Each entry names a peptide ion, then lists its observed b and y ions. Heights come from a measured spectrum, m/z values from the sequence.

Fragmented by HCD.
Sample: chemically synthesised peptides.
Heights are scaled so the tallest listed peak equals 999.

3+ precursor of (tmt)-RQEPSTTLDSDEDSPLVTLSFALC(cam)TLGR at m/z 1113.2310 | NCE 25
629.335 666 b9(2+)
730.365 333 b11(2+)
852.400 999 b13(2+)
895.916 333 b14(2+)
1000.984 333 b16(2+)
1024.524 333 y9
1050.518 666 b17(2+)
1238.656 666 y11

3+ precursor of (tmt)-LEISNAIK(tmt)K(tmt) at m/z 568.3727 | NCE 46
343.254 579 b1
376.276 729 y1
472.297 999 b2
559.869 100 y6(2+)
585.381 370 b3
672.413 260 b4
733.534 180 y2
786.456 549 b5
846.618 90 y3
857.493 330 b6
970.577 150 b7
1118.730 110 y6

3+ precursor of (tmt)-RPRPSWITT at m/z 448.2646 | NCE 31
120.066 290 y1
193.639 10 b1(2+)
221.113 170 y2
320.216 40 b3(2+)
368.743 10 b4(2+)
386.271 30 b1
412.259 90 b5(2+)
505.298 999 b6(2+)
561.840 529 b7(2+)
612.364 120 b8(2+)
1009.589 30 b6

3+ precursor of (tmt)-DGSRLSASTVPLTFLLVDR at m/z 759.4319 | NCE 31
175.119 500 y1
290.146 30 y2
323.180 80 b4(2+)
345.197 60 b1
379.722 20 b5(2+)
389.214 40 y3
423.238 30 b6(2+)
458.756 30 b7(2+)
502.298 100 y4
537.321 250 y9(2+)
552.796 300 b9(2+)
586.856 20 y10(2+)
602.330 879 b10(2+)
615.382 80 y5
650.857 90 b11(2+)
707.399 150 b12(2+)
757.922 180 b13(2+)
758.436 130 b5
762.451 130 y6
831.457 240 b14(2+)
863.499 280 y7
887.999 240 b15(2+)
944.541 130 b16(2+)
966.549 140 y18(2+)
976.583 110 y8
994.075 40 b17(2+)
1051.588 390 b18(2+)
1073.635 999 y9
1104.585 90 b9
1172.704 50 y10
1203.653 290 b10
1273.751 40 y11
1360.783 40 y12
1431.821 20 y13
1518.853 10 y14
1631.937 10 y15

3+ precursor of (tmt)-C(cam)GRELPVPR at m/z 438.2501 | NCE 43
175.119 951 y1
186.124 96 y3(2+)
234.650 72 y4(2+)
272.172 903 y2
302.165 481 b3(2+)
366.687 770 b4(2+)
371.240 205 y3
390.201 253 b1
423.229 626 b5(2+)
447.222 385 b2
462.275 72 y8(2+)
468.293 999 y4
471.755 385 b6(2+)
521.289 96 b7(2+)
581.377 180 y5
710.420 108 y6
732.366 24 b4
845.450 24 b5
866.521 24 y7

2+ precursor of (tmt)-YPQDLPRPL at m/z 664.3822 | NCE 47
229.155 999 y2
385.256 130 y3
393.234 909 b1
482.309 519 y4
490.286 40 b2
550.309 30 b7(2+)
595.393 639 y5
618.345 70 b3
710.420 50 y6
733.372 629 b4
838.478 30 y7
846.456 40 b5
935.531 160 y8
943.509 10 b6

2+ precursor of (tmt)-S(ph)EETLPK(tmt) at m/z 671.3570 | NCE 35
376.276 260 y1
397.169 100 b1
473.328 999 y2
526.211 20 b2
586.413 110 y3
655.254 50 b3
687.460 110 y4
816.503 60 y5
869.385 20 b5
945.545 60 y6

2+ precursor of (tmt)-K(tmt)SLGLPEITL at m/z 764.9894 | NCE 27
233.150 90 y2
346.234 30 y3
479.328 190 b5(2+)
527.855 20 b6(2+)
572.329 220 y5
587.428 20 b1
592.376 529 b7(2+)
648.918 999 b8(2+)
699.442 699 b9(2+)
787.544 40 b3
844.566 30 b4
957.650 270 b5
1183.745 50 b7
1296.829 50 b8

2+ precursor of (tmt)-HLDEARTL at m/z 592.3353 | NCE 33
233.150 190 y2
367.229 400 b1
460.288 789 y4
476.264 450 b6(2+)
480.313 160 b2
526.788 120 b7(2+)
589.330 999 y5
595.340 989 b3
704.357 250 y6
724.383 749 b4
795.420 130 b5
817.441 380 y7

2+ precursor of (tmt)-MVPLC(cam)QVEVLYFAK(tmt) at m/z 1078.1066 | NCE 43
361.211 999 b1
376.276 220 y1
447.313 170 y2
460.279 549 b2
557.332 30 b3
594.381 150 y3
670.416 90 b4
757.445 120 y4
830.447 60 b5
848.471 10 y12(2+)
870.529 80 y5
958.505 70 b6
969.597 30 y6
1057.574 30 b7
1098.640 30 y7
1186.616 70 b8
1285.685 20 b9

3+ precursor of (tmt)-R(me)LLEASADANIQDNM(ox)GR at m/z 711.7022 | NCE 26
175.119 20 y1
200.647 10 b1(2+)
232.140 50 y2
313.731 10 b3(2+)
368.656 70 y6(2+)
378.252 100 b4(2+)
379.176 30 y3
413.771 50 b5(2+)
425.198 90 y7(2+)
457.287 100 b6(2+)
482.219 40 y8(2+)
492.806 180 b7(2+)
493.219 190 y4
517.738 30 y9(2+)
550.319 999 b8(2+)
575.251 10 y10(2+)
585.838 529 b9(2+)
608.246 240 y5
610.770 10 y11(2+)
642.859 949 b10(2+)
699.401 589 b11(2+)
736.304 539 y6
763.430 160 b12(2+)
820.944 150 b13(2+)
826.535 20 b5
849.388 110 y7
877.965 10 b14(2+)
913.567 20 b6
951.483 10 b15(2+)
963.431 100 y8
984.604 20 b7
1034.468 90 y9
1099.631 40 b8
1149.495 40 y10
1170.668 30 b9
1220.532 10 y11
1284.711 60 b10

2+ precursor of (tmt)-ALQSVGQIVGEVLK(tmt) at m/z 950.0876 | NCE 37
301.207 759 b1
376.276 999 y1
414.291 689 b2
489.360 619 y2
542.350 799 b3
588.428 450 y3
629.382 799 b4
717.471 140 y4
728.450 529 b5
774.492 819 y5
785.472 270 b6
873.561 599 y6
913.530 799 b7
986.645 280 y7
1026.615 490 b8
1114.703 90 y8
1125.683 320 b9
1171.725 519 y9
1182.704 80 b10
1270.793 150 y10
1311.747 230 b11
1357.825 250 y11
1410.815 140 b12
1485.884 100 y12
1523.899 90 b13
1598.968 80 y13

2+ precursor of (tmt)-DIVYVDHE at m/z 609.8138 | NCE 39
148.060 20 y1
285.119 699 y2
345.197 689 b1
400.146 180 y3
458.281 739 b2
499.215 40 y4
536.287 80 b7(2+)
557.350 999 b3
662.278 20 y5
720.413 500 b4
819.481 100 b5
934.508 380 b6

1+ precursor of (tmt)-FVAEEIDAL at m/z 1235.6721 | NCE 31
377.239 500 b1
476.307 579 b2
547.344 410 b3
676.387 569 b4
805.429 999 b5
918.513 350 b6
1033.540 829 b7
1104.578 240 b8